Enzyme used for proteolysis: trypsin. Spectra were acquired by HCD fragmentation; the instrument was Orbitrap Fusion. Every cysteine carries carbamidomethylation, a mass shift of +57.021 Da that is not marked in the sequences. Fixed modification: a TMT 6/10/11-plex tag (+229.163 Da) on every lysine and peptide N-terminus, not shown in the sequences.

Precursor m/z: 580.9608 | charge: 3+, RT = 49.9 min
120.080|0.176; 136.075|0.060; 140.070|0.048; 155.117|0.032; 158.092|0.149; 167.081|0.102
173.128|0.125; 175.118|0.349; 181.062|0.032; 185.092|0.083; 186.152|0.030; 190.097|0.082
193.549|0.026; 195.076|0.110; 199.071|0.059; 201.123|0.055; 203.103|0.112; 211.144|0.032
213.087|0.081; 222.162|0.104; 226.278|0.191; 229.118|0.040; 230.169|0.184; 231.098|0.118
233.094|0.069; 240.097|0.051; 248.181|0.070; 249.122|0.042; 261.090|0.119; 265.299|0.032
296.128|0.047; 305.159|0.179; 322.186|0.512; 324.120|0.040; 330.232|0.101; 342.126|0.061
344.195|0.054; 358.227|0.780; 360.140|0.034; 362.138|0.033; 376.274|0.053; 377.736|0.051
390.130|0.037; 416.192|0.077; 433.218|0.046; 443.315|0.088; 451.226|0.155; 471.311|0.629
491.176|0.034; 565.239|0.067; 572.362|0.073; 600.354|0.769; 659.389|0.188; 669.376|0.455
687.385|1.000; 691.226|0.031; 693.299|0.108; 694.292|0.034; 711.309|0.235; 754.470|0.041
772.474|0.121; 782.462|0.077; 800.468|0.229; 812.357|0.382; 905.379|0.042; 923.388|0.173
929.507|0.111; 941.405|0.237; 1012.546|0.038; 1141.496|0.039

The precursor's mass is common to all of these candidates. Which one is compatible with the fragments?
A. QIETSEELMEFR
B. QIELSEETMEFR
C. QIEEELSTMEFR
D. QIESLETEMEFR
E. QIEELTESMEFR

Select D (QIESLETEMEFR).

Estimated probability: 0.99
Fragment assignments: 120.080 (immonium F) | 158.092 (y1-17) | 173.128 (internal SL-28) | 175.118 (y1) | 201.123 (internal SL) | 203.103 (internal ET-28) | 213.087 (internal ET-18) | 230.169 (intact tag) | 231.098 (internal ET) | 233.094 (internal EM-28) | 261.090 (internal EM) | 305.159 (y2-17) | 322.186 (y2) | 330.232 (a1) | 342.126 (internal ETE-18) | 358.227 (b1) | 360.140 (internal ETE) | 362.138 (internal TEM) | 390.130 (internal EME) | 433.218 (y3-18) | 443.315 (a2) | 451.226 (y3) | 471.311 (b2) | 491.176 (internal ETEM) | 565.239 (y4-17) | 572.362 (a3) | 600.354 (b3) | 659.389 (a4) | 669.376 (b4-18) | 687.385 (b4) | 693.299 (y5-18) | 711.309 (y5) | 772.474 (a5) | 782.462 (b5-18) | 800.468 (b5) | 812.357 (y6) | 923.388 (y7-18) | 929.507 (b6) | 941.405 (y7) | 1012.546 (b7-18)